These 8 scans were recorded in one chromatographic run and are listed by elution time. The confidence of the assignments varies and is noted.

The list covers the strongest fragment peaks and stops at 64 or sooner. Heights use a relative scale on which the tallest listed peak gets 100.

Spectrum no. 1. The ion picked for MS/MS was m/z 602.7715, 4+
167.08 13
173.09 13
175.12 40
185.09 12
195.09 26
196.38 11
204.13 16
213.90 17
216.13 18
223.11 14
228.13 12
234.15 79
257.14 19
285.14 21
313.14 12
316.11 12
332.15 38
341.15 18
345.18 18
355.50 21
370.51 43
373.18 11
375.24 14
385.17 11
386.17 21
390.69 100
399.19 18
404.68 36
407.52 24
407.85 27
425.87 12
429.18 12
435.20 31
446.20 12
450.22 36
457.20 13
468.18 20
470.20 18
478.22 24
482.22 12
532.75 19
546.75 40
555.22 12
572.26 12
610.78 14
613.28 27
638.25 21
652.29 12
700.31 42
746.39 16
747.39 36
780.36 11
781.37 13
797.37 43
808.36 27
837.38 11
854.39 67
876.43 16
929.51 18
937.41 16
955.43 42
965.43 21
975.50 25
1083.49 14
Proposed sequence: HGESGSM[Carbamidomethyl]AVFHQTQGPSYSESK (confidence 0.25); HGESGSMAVFH[Carbamidomethyl]QTQGPSYSESK (confidence 0.10)
Too few site-determining ions to place the modification firmly.
Matched peaks, assuming the first:
167.08 13 unknown
173.09 13 y(3)-18(2+)
175.12 40 unknown
185.09 12 unknown
195.09 26 b(2)
196.38 11 unknown
204.13 16 unknown
213.90 17 unknown
216.13 18 y(2)-18
223.11 14 unknown
228.13 12 unknown
234.15 79 y(2)
257.14 19 unknown
285.14 21 unknown
313.14 12 unknown
316.11 12 unknown
332.15 38 unknown
341.15 18 unknown
345.18 18 y(3)-18
355.50 21 unknown
370.51 43 unknown
373.18 11 unknown
375.24 14 unknown
385.17 11 unknown
386.17 21 unknown
390.69 100 unknown
399.19 18 y(7)(2+)
404.68 36 unknown
407.52 24 unknown
407.85 27 unknown
425.87 12 unknown
429.18 12 unknown
435.20 31 unknown
446.20 12 unknown
450.22 36 y(4)
457.20 13 b(9)(2+)
468.18 20 b(5)
470.20 18 unknown
478.22 24 unknown
482.22 12 unknown
532.75 19 unknown
546.75 40 unknown
555.22 12 b(6)
572.26 12 unknown
610.78 14 unknown
613.28 27 y(5)
638.25 21 unknown
652.29 12 unknown
700.31 42 y(6)
746.39 16 unknown
747.39 36 unknown
780.36 11 unknown
781.37 13 unknown
797.37 43 y(7)
808.36 27 unknown
837.38 11 unknown
854.39 67 y(8)
876.43 16 unknown
929.51 18 unknown
937.41 16 unknown
955.43 42 unknown
965.43 21 y(9)-17
975.50 25 unknown
1083.49 14 y(10)

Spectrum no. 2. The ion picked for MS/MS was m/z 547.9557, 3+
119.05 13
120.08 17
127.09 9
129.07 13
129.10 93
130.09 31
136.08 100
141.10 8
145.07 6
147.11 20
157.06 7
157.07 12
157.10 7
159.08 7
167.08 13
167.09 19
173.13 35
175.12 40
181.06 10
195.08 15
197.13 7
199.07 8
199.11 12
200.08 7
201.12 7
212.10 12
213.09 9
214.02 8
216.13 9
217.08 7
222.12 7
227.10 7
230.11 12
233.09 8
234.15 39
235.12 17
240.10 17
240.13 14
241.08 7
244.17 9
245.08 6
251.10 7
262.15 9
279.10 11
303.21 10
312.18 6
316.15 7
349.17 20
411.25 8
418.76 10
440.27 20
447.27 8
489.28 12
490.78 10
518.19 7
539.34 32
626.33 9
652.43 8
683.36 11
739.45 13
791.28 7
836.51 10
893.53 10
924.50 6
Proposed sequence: HPPEASVQIH[Carbamidomethyl]QVSR (confidence 0.40)
Matched peaks:
119.05 13 unknown
120.08 17 unknown
127.09 9 unknown
129.07 13 unknown
129.10 93 unknown
130.09 31 unknown
136.08 100 unknown
141.10 8 unknown
145.07 6 unknown
147.11 20 unknown
157.06 7 unknown
157.07 12 unknown
157.10 7 unknown
159.08 7 unknown
167.08 13 unknown
167.09 19 unknown
173.13 35 unknown
175.12 40 y(1)
181.06 10 unknown
195.08 15 unknown
197.13 7 unknown
199.07 8 unknown
199.11 12 unknown
200.08 7 unknown
201.12 7 unknown
212.10 12 unknown
213.09 9 unknown
214.02 8 unknown
216.13 9 unknown
217.08 7 unknown
222.12 7 unknown
227.10 7 unknown
230.11 12 unknown
233.09 8 unknown
234.15 39 unknown
235.12 17 b(2)
240.10 17 unknown
240.13 14 unknown
241.08 7 unknown
244.17 9 unknown
245.08 6 unknown
251.10 7 unknown
262.15 9 y(2)
279.10 11 unknown
303.21 10 unknown
312.18 6 unknown
316.15 7 unknown
349.17 20 unknown
411.25 8 unknown
418.76 10 unknown
440.27 20 unknown
447.27 8 unknown
489.28 12 y(4)
490.78 10 unknown
518.19 7 unknown
539.34 32 unknown
626.33 9 unknown
652.43 8 unknown
683.36 11 y(5)
739.45 13 unknown
791.28 7 unknown
836.51 10 unknown
893.53 10 unknown
924.50 6 y(7)

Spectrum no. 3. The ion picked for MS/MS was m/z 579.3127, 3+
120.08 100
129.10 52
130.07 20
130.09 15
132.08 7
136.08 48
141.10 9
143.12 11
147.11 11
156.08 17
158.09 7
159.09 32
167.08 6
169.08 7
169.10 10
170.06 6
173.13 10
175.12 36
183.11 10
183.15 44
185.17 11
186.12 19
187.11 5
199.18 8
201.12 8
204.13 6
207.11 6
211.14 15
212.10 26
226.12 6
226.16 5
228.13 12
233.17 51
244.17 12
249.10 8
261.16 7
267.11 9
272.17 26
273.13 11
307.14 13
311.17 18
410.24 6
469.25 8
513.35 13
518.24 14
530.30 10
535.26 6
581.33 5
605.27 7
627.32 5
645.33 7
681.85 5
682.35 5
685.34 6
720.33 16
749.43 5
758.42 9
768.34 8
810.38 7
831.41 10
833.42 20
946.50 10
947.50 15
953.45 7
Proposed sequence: FIIPNVVK[Carbamidomethyl]YSPNC[Carbamidomethyl]K (confidence 0.75)
Matched peaks:
120.08 100 imm(F)
129.10 52 y(1)-18
130.07 20 unknown
130.09 15 y(1)-17
132.08 7 unknown
136.08 48 imm(Y)
141.10 9 unknown
143.12 11 unknown
147.11 11 y(1)
156.08 17 unknown
158.09 7 unknown
159.09 32 unknown
167.08 6 unknown
169.08 7 unknown
169.10 10 unknown
170.06 6 unknown
173.13 10 unknown
175.12 36 unknown
183.11 10 unknown
183.15 44 unknown
185.17 11 unknown
186.12 19 unknown
187.11 5 unknown
199.18 8 unknown
201.12 8 unknown
204.13 6 unknown
207.11 6 unknown
211.14 15 unknown
212.10 26 unknown
226.12 6 unknown
226.16 5 unknown
228.13 12 unknown
233.17 51 a(2)
244.17 12 unknown
249.10 8 unknown
261.16 7 b(2)
267.11 9 unknown
272.17 26 unknown
273.13 11 unknown
307.14 13 y(2)
311.17 18 internal PNV
410.24 6 internal PNVV
469.25 8 unknown
513.35 13 unknown
518.24 14 y(4)
530.30 10 unknown
535.26 6 unknown
581.33 5 unknown
605.27 7 y(5)
627.32 5 unknown
645.33 7 unknown
681.85 5 y(11)(2+)
682.35 5 y(11)(2+) isotope
685.34 6 unknown
720.33 16 unknown
749.43 5 unknown
758.42 9 internal PNVVK[Carbamidomethyl]Y
768.34 8 y(6)
810.38 7 unknown
831.41 10 unknown
833.42 20 unknown
946.50 10 unknown
947.50 15 unknown
953.45 7 y(7)

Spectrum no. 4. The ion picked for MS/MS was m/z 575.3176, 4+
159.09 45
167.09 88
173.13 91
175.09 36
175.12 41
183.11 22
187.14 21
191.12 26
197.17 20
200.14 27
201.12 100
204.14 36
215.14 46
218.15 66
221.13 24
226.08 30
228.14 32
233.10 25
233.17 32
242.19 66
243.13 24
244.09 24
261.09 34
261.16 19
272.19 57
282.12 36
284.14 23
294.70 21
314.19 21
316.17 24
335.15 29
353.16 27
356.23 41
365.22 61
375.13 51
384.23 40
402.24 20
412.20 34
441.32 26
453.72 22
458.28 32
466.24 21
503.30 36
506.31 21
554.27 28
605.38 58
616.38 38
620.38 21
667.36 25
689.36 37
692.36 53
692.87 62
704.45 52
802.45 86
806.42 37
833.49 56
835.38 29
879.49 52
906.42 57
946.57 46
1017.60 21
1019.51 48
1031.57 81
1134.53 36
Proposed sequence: IKGGLFADIASH[Carbamidomethyl]PWQAAIFAK (confidence 0.70)
Matched peaks:
159.09 45 imm(W)
167.09 88 unknown
173.13 91 unknown
175.09 36 unknown
175.12 41 unknown
183.11 22 y(3)(2+)
187.14 21 unknown
191.12 26 unknown
197.17 20 unknown
200.14 27 y(2)-18
201.12 100 y(2)-17
204.14 36 unknown
215.14 46 unknown
218.15 66 y(2)
221.13 24 unknown
226.08 30 unknown
228.14 32 internal GGL
233.10 25 unknown
233.17 32 unknown
242.19 66 b(2)
243.13 24 unknown
244.09 24 unknown
261.09 34 unknown
261.16 19 unknown
272.19 57 unknown
282.12 36 unknown
284.14 23 unknown
294.70 21 unknown
314.19 21 unknown
316.17 24 unknown
335.15 29 internal ASH[Carbamidomethyl]-18
353.16 27 internal ASH[Carbamidomethyl]
356.23 41 b(4)
365.22 61 y(3)
375.13 51 unknown
384.23 40 internal QAAI
402.24 20 unknown
412.20 34 internal PWQ
441.32 26 unknown
453.72 22 unknown
458.28 32 unknown
466.24 21 internal IASH[Carbamidomethyl]
503.30 36 unknown
506.31 21 unknown
554.27 28 internal PWQAA
605.38 58 unknown
616.38 38 b(6)
620.38 21 y(6)
667.36 25 y(18)(3+)
689.36 37 unknown
692.36 53 y(12)(2+)
692.87 62 y(12)(2+) isotope
704.45 52 unknown
802.45 86 b(8)
806.42 37 y(14)(2+)
833.49 56 unknown
835.38 29 unknown
879.49 52 unknown
906.42 57 unknown
946.57 46 unknown
1017.60 21 unknown
1019.51 48 unknown
1031.57 81 y(9)
1134.53 36 unknown

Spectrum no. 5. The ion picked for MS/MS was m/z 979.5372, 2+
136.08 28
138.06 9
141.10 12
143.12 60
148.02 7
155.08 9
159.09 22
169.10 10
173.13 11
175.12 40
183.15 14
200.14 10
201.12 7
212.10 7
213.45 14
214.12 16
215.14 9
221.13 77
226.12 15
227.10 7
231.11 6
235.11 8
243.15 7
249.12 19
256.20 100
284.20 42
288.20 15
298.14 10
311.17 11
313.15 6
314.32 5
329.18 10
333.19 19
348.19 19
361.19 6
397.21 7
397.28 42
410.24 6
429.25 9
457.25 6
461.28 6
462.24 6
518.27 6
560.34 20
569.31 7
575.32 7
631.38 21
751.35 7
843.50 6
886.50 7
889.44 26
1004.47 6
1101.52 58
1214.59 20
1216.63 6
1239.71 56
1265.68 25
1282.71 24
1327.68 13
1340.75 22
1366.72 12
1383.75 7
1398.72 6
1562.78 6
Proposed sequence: [Carbamidomethyl]-LLIYAILPDGEVVGDSAR (confidence 0.75)
Matched peaks:
136.08 28 imm(Y)
138.06 9 unknown
141.10 12 unknown
143.12 60 a(1)
148.02 7 unknown
155.08 9 unknown
159.09 22 unknown
169.10 10 unknown
173.13 11 unknown
175.12 40 y(1)
183.15 14 unknown
200.14 10 unknown
201.12 7 unknown
212.10 7 unknown
213.45 14 unknown
214.12 16 unknown
215.14 9 unknown
221.13 77 unknown
226.12 15 unknown
227.10 7 unknown
231.11 6 unknown
235.11 8 internal YA
243.15 7 unknown
249.12 19 unknown
256.20 100 a(2)
284.20 42 b(2)
288.20 15 unknown
298.14 10 unknown
311.17 11 unknown
313.15 6 unknown
314.32 5 unknown
329.18 10 unknown
333.19 19 y(3)
348.19 19 internal IYA
361.19 6 unknown
397.21 7 unknown
397.28 42 b(3)
410.24 6 unknown
429.25 9 unknown
457.25 6 unknown
461.28 6 internal LIYA
462.24 6 unknown
518.27 6 unknown
560.34 20 b(4)
569.31 7 unknown
575.32 7 unknown
631.38 21 b(5)
751.35 7 unknown
843.50 6 unknown
886.50 7 unknown
889.44 26 y(9)
1004.47 6 y(10)
1101.52 58 y(11)
1214.59 20 y(12)
1216.63 6 unknown
1239.71 56 unknown
1265.68 25 unknown
1282.71 24 unknown
1327.68 13 y(13)
1340.75 22 unknown
1366.72 12 unknown
1383.75 7 unknown
1398.72 6 y(14)
1562.78 6 unknown

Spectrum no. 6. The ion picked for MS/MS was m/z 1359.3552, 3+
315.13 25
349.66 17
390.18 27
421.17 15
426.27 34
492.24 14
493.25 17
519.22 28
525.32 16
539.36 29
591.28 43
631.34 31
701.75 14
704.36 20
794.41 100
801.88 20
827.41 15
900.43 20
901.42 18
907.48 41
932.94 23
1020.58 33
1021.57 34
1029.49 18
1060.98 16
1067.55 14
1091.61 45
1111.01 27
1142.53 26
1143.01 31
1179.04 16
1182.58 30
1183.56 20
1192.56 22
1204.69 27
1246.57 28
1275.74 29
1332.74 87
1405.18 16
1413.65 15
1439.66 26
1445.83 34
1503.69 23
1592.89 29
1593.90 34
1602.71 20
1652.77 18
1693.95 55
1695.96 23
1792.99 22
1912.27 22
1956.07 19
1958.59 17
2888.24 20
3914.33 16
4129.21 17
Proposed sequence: LM[Oxidation]EDLDRNKDQEVNFQEYVTFLGALALIYNE[Carbamidomethyl]ALK (confidence 0.65); LM[Oxidation]EDLDRNKDQEVNFQEYVTFLGALALIYNEALK[Carbamidomethyl] (confidence 0.05)
Too few site-determining ions to place the modification firmly.
Matched peaks, assuming the first:
315.13 25 unknown
349.66 17 unknown
390.18 27 b(3)
421.17 15 internal QEY
426.27 34 unknown
492.24 14 unknown
493.25 17 unknown
519.22 28 internal NFQE
525.32 16 unknown
539.36 29 unknown
591.28 43 unknown
631.34 31 y(5)
701.75 14 unknown
704.36 20 unknown
794.41 100 y(6)
801.88 20 b(13)(2+)
827.41 15 unknown
900.43 20 unknown
901.42 18 unknown
907.48 41 y(7)
932.94 23 unknown
1020.58 33 y(8)
1021.57 34 y(8) isotope
1029.49 18 unknown
1060.98 16 b(17)(2+)
1067.55 14 b(9)-64
1091.61 45 y(9)
1111.01 27 unknown
1142.53 26 b(18)(2+)
1143.01 31 unknown
1179.04 16 unknown
1182.58 30 b(10)-64
1183.56 20 unknown
1192.56 22 unknown
1204.69 27 y(10)
1246.57 28 b(10)
1275.74 29 y(11)
1332.74 87 y(12)
1405.18 16 unknown
1413.65 15 unknown
1439.66 26 b(12)-64
1445.83 34 y(13)
1503.69 23 b(12)
1592.89 29 y(14)
1593.90 34 y(14) isotope
1602.71 20 b(13)
1652.77 18 unknown
1693.95 55 y(15)
1695.96 23 unknown
1792.99 22 y(16)
1912.27 22 unknown
1956.07 19 y(17)
1958.59 17 unknown
2888.24 20 unknown
3914.33 16 unknown
4129.21 17 unknown

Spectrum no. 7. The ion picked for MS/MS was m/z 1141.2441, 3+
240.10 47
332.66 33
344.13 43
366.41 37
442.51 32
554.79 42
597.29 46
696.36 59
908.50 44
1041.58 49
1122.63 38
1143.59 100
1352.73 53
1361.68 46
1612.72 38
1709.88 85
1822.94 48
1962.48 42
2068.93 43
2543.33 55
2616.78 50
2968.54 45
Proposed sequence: VEQELTPDMLQEWLDELTETLLVVH[Carbamidomethyl]MPR (confidence 0.35)
Matched peaks:
240.10 47 unknown
332.66 33 unknown
344.13 43 internal PDM
366.41 37 unknown
442.51 32 unknown
554.79 42 unknown
597.29 46 y(4)
696.36 59 y(5)
908.50 44 y(7)
1041.58 49 unknown
1122.63 38 y(9)
1143.59 100 unknown
1352.73 53 y(11)
1361.68 46 y(22)(2+)
1612.72 38 unknown
1709.88 85 y(14)
1822.94 48 y(15)
1962.48 42 unknown
2068.93 43 unknown
2543.33 55 unknown
2616.78 50 unknown
2968.54 45 unknown

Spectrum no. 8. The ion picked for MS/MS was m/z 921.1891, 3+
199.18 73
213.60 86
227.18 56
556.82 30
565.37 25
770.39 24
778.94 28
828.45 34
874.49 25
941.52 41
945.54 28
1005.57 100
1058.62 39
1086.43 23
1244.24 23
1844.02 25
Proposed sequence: LLAKN[Deamidated]GETLLGAINFFIASVNTLVNK (confidence 0.80)
Matched peaks:
199.18 73 a(2)
213.60 86 unknown
227.18 56 b(2)
556.82 30 unknown
565.37 25 unknown
770.39 24 unknown
778.94 28 b(15)(2+)
828.45 34 b(8)
874.49 25 y(8)
941.52 41 b(9)
945.54 28 y(9)
1005.57 100 unknown
1058.62 39 y(10)
1086.43 23 unknown
1244.24 23 unknown
1844.02 25 unknown

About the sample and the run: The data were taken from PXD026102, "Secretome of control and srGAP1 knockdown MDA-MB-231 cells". Material from Homo sapiens was analysed. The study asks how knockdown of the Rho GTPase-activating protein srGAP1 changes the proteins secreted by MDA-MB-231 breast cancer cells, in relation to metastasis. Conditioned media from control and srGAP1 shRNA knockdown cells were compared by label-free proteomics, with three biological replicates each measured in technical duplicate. Recorded for this sample: strain: MDA-MB-231; material: conditioned medium (secretome); health: breast cancer; time: 48 h conditioning. Proteolytic enzyme: trypsin. Note that the instrument was Q Exactive HF.